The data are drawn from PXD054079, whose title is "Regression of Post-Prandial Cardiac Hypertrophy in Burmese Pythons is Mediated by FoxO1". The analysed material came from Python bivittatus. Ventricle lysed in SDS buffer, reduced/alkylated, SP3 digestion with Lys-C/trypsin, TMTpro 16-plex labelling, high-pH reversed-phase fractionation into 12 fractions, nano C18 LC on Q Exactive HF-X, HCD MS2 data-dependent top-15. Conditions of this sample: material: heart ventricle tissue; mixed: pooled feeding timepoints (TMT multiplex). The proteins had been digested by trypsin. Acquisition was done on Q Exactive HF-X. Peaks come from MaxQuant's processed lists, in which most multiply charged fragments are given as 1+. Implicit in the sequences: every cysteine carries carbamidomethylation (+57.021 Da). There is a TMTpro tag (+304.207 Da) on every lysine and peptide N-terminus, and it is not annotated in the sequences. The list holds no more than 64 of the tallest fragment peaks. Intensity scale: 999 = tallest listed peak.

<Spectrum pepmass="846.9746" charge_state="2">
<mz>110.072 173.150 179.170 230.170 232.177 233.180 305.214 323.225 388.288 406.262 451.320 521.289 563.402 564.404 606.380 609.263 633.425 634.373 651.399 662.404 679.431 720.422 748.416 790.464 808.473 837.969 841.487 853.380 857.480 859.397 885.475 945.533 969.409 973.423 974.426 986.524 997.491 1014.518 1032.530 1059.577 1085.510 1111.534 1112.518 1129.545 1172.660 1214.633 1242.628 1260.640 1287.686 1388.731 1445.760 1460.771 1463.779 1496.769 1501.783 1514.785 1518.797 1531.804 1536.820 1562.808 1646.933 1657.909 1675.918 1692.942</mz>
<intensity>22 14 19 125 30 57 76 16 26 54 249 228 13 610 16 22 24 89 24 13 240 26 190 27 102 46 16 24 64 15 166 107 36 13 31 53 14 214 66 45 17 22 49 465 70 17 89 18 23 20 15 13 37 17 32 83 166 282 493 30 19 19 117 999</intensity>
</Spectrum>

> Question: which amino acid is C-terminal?
Lysine, i.e. K.

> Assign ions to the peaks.
y_1 at 451.32, y_2 at 564.40, y_3 at 679.43, y_4 at 808.47, y_5 at 945.53, y_6 at 1059.58, y_7 at 1172.66, y_8 at 1287.69, b_1 at 406.26, b_2 at 521.29, b_3 at 634.37, b_4 at 748.42, b_5 at 885.48, b_6 at 1014.52, b_7 at 1129.55, b_8 at 1242.63, y_3-NH3 at 662.40, y_4-H2O at 790.46, b_6-NH3 at 997.49, b_7-H2O at 1111.53, b_7-NH3 at 1112.52, a_3 at 606.38, a_4 at 720.42, a_5 at 857.48, a_6 at 986.52, a_8 at 1214.63, prec-H2O^2 at 837.97, prec at 1692.94, immonium H at 110.07, whole tag at 305.21

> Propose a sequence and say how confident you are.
{"TDLNHEN[+0.9840]LK": "almost certain, 99%"}